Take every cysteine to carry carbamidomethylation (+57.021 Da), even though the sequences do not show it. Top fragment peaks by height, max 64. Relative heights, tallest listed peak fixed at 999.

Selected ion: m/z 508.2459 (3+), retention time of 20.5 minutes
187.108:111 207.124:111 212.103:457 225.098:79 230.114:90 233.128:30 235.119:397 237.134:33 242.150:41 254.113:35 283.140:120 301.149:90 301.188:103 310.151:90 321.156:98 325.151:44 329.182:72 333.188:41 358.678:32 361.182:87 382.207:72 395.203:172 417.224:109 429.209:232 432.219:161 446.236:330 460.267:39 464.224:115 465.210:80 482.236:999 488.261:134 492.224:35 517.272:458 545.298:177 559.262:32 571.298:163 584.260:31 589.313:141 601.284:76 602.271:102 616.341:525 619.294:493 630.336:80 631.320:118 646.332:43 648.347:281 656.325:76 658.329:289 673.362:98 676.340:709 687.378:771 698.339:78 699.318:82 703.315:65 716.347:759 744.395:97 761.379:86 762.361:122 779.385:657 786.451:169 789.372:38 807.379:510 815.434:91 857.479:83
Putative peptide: RPYATSMPHSGYR
Match confidence: 0.99
Mods: none; Chemical formula: C66H99N21O19S; Theoretical neutral mass: 1521.7147 Da; Precursor error: +0.8 ppm; Intensity explained: 57%; Bonds covered: 8 of 12; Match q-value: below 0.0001; Source protein: Paraflagellar rod protein (LMXM_07_0310, E9AL41); Residues: 6-18; Precursor neutral mass: 1521.716 Da; Residues whose order the peaks leave open: R1-Y3, G11-R13
Peak assignments: 207.124: internal PH-CO, 225.098: internal HS, 235.119: internal PH, 237.134: b2-NH3, 301.149: y5-H2O++, 310.151: y5++, 321.156: y2-NH3, 358.678: y6++, 395.203: y3, 417.224: b3, 460.267: a4, 464.224: y4-H2O, 465.210: y4-NH3, 482.236: y4, 488.261: b4, 571.298: b5-H2O, 589.313: b5, 601.284: y5-H2O, 602.271: y5-NH3, 619.294: y5, 648.347: a6, 658.329: b6-H2O, 676.340: b6, 698.339: y6-H2O, 699.318: y6-NH3, 716.347: y6, 779.385: a7, 789.372: b7-H2O, 807.379: b7

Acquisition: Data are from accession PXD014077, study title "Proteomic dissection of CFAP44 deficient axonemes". Organism of origin: Leishmania mexicana MHOM/GT/2001/U1103. The sample: strain: MHOM/GT/2001/U1103 Cas9 T7; material: flagellar skeletons (axonemes) of promastigotes; genotype: parental (Cas9 T7); extract: detergent- and salt-insoluble flagellar skeleton fraction. Protein cleavage by trypsin. Instrument: Q Exactive (fragmentation by HCD).